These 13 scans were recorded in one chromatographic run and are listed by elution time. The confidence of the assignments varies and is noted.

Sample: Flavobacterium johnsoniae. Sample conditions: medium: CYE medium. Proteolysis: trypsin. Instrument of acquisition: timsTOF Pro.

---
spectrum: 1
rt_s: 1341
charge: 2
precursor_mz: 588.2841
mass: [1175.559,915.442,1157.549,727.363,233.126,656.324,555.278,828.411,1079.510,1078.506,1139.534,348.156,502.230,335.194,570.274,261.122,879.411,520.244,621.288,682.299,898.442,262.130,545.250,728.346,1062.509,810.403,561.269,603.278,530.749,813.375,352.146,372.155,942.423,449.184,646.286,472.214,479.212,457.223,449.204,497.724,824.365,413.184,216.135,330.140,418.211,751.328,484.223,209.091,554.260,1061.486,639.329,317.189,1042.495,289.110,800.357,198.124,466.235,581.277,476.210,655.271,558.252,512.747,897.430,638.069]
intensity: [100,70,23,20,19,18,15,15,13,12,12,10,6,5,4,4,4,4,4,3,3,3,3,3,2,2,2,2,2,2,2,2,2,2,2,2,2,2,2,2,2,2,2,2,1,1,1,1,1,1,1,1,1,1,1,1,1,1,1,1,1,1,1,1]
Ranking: none found

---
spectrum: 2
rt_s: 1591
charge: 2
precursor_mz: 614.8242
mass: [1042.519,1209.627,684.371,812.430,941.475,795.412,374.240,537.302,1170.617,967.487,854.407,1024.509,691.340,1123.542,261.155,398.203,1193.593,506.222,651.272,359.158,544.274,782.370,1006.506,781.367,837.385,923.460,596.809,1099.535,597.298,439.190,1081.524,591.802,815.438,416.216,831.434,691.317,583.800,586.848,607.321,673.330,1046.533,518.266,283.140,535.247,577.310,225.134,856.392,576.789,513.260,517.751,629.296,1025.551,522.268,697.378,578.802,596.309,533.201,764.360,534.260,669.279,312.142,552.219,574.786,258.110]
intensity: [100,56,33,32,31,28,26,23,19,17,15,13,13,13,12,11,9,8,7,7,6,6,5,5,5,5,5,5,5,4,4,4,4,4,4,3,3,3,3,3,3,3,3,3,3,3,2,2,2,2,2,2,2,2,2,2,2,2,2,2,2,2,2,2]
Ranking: not identified

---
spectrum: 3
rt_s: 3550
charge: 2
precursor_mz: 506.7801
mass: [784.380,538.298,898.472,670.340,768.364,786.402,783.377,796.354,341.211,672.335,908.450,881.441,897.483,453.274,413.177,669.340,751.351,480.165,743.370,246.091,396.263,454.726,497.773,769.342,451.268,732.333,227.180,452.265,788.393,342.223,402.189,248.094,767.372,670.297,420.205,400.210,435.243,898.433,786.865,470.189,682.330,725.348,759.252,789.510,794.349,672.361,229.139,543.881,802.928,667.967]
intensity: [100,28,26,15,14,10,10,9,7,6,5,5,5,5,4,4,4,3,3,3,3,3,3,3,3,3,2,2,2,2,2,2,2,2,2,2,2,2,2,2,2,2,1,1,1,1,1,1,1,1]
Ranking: no peptide assigned

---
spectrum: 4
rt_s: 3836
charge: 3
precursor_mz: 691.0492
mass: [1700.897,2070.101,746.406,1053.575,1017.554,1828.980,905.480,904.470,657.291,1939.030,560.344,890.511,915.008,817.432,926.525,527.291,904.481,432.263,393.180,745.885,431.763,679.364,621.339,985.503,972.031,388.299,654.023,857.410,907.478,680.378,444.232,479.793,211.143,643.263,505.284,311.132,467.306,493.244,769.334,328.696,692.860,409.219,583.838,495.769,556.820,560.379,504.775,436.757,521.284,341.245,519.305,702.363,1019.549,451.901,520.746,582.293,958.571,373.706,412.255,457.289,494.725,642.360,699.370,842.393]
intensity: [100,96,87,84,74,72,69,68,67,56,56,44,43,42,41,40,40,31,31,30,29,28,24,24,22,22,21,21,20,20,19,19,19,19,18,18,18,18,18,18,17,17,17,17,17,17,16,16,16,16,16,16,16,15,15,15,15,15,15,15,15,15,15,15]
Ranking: not identified
Several fragments fit a peptide of similar m/z: IQKPIFYYLSAGEGDIKK, 3+, precursor 690.71. Ions: 560.344 y5 | 746.406 y7 | 890.511 b7 | 904.470 y9 | 1017.554 y10 | 1053.575 b8 | 1700.897 y15 | 1828.980 y16

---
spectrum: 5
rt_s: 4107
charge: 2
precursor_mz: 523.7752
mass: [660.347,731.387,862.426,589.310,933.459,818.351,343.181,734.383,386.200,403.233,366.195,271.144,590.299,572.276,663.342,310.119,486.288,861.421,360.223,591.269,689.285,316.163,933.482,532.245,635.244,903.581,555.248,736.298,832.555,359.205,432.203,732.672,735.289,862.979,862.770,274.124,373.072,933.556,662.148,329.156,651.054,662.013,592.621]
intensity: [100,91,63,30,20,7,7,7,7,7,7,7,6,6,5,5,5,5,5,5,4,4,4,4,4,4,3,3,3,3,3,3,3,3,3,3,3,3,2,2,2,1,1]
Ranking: not identified

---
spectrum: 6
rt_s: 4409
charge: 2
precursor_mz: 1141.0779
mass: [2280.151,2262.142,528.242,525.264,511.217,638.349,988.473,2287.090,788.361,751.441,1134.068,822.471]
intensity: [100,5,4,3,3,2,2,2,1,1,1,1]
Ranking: unidentified
Several fragments fit a peptide of similar m/z: QGLNDPYTVENQVAIIYAGSK, 2+, precursor 1140.57. Ions: 525.264 y5 | 528.242 b5 | 638.349 y6 | 788.361 b7 | 822.471 y8 | 988.473 b9

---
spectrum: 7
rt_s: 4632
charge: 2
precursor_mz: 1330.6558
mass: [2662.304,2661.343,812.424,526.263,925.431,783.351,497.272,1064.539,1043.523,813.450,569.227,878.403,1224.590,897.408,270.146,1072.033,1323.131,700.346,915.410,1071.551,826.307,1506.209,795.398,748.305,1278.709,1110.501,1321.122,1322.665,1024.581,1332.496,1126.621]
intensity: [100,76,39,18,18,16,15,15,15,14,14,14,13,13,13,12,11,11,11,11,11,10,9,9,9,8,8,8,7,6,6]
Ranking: unidentified

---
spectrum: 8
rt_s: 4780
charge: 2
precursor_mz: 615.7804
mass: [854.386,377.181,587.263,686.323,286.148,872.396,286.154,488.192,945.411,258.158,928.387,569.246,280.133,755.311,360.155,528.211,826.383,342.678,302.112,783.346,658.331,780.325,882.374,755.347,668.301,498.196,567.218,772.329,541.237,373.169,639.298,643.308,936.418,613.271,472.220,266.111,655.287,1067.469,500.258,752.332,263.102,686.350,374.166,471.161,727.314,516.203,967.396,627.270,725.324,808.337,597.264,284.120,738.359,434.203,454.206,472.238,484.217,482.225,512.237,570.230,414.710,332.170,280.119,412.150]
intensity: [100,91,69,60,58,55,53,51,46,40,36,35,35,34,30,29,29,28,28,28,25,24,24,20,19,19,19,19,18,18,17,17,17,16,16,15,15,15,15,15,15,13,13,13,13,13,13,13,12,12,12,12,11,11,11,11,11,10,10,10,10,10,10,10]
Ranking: no reliable match

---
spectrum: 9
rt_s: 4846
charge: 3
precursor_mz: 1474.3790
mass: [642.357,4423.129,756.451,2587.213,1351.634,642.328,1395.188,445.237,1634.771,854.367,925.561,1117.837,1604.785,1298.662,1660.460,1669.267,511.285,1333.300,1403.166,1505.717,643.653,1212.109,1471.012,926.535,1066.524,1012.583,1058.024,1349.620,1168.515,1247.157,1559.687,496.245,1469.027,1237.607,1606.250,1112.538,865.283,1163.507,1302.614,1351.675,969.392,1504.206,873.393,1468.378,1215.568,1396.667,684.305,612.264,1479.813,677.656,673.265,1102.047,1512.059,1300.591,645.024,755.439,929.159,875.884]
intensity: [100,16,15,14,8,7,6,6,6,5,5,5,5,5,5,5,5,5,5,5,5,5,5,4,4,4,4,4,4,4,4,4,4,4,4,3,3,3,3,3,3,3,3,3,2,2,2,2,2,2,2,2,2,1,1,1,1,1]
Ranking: no peptide assigned

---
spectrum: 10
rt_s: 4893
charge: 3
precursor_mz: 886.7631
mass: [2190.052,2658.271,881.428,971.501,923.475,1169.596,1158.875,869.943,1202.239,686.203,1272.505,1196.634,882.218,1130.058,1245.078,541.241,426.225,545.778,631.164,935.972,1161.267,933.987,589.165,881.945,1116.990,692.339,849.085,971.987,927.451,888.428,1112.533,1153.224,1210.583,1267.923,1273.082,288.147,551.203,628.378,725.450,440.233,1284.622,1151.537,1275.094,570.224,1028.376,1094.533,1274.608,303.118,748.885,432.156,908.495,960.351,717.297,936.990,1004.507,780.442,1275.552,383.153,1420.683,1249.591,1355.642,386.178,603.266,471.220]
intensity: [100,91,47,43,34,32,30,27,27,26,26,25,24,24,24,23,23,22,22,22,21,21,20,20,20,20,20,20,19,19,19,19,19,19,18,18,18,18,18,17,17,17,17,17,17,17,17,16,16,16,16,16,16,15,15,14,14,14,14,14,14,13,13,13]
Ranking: no confident match

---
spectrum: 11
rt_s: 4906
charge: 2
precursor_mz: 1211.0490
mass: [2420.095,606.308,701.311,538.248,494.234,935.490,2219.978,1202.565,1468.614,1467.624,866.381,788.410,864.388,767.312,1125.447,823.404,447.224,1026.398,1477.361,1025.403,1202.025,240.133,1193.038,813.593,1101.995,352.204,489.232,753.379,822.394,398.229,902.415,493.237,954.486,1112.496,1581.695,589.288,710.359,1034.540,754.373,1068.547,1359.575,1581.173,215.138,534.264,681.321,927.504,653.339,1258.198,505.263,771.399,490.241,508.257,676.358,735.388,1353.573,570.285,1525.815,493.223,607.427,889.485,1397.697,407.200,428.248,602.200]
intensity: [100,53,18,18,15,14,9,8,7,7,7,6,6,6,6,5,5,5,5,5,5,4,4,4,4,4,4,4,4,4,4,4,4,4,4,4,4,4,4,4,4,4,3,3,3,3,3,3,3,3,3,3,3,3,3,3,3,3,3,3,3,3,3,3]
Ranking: unassigned
Several fragments fit a peptide of similar m/z: TVYEIFSLNDLTC[+57.0215]YYDFEK, 2+, precursor 1210.56. Ions: 538.248 y4 | 701.311 y5 | 753.379 b6 | 1353.573 y10 | 2219.978 y17

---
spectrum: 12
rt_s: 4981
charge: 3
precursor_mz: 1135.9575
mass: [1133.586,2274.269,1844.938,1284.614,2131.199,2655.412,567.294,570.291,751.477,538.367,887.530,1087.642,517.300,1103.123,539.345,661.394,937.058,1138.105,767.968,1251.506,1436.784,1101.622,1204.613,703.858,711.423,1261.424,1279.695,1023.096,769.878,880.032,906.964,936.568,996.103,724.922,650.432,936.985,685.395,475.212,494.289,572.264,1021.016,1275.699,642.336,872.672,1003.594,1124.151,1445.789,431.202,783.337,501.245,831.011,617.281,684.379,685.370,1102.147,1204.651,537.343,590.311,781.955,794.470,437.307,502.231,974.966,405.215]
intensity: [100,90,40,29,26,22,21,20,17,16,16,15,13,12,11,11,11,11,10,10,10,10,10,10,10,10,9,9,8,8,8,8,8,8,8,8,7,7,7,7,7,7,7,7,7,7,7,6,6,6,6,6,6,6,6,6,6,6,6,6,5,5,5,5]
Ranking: unassigned

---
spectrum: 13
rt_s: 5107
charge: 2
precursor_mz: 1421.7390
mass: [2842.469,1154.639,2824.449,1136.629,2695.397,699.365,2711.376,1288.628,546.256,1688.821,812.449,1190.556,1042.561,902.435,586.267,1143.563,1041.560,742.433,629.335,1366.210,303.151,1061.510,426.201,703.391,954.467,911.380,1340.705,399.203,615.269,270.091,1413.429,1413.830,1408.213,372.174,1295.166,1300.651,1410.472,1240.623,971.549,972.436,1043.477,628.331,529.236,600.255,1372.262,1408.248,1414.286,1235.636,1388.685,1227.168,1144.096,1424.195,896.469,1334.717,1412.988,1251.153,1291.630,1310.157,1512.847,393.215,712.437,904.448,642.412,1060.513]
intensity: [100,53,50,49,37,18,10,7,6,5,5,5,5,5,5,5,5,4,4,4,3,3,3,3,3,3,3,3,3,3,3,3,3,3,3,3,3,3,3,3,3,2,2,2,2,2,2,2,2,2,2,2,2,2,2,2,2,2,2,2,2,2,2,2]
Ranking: not identified